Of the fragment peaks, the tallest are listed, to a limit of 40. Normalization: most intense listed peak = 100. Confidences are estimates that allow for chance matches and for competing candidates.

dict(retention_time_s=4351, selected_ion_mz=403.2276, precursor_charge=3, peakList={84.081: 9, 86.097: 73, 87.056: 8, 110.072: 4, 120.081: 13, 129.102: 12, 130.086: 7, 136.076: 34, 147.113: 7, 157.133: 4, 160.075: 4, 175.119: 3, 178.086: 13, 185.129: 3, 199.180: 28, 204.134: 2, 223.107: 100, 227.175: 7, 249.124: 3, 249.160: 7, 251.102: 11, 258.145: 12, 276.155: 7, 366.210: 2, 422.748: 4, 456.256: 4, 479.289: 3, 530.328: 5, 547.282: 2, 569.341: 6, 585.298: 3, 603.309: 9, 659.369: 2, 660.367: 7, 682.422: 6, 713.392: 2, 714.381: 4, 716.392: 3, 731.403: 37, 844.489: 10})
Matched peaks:
m/z 84.081: Imm-K-NH3
m/z 86.097: Imm-L/I
m/z 129.102: y1-H2O
m/z 130.086: y1-NH3
m/z 136.076: Imm-Y
m/z 147.113: y1
m/z 157.133: int. IA-CO
m/z 185.129: int. IA
m/z 199.180: int. LI-CO
m/z 223.107: a2
m/z 227.175: int. LI
m/z 251.102: b2
m/z 258.145: y2-H2O
m/z 276.155: y2
m/z 366.210: y6 2+
m/z 422.748: y7 2+
m/z 456.256: int. AIRD
m/z 479.289: y8 2+
m/z 547.282: y4
m/z 660.367: y5
m/z 713.392: y6-H2O
m/z 714.381: y6-NH3
m/z 731.403: y6
m/z 844.489: y7
Top candidate: SYLIAIRDEK (confidence 99%)
Calculated mass: 1206.6608 Da
Matched intensity: 81%
Bond coverage: 7 of 9
From protein: Photosystem I reaction center subunit III (LOC100807732, A0A0R4J389)
Protein's organism: Glycine max
Residues whose order the peaks leave open: S1-Y2, R7-D8

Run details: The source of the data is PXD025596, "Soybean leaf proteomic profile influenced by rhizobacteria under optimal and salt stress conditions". This one is from Glycine max. Leaf protein extracted with a plant total protein kit after methanol/acetone washes, tryptic digestion, shotgun LC-MS/MS on Orbitrap, Mascot search against soybean RefSeq. The sample was digested using trypsin. Data acquired on Q Exactive HF.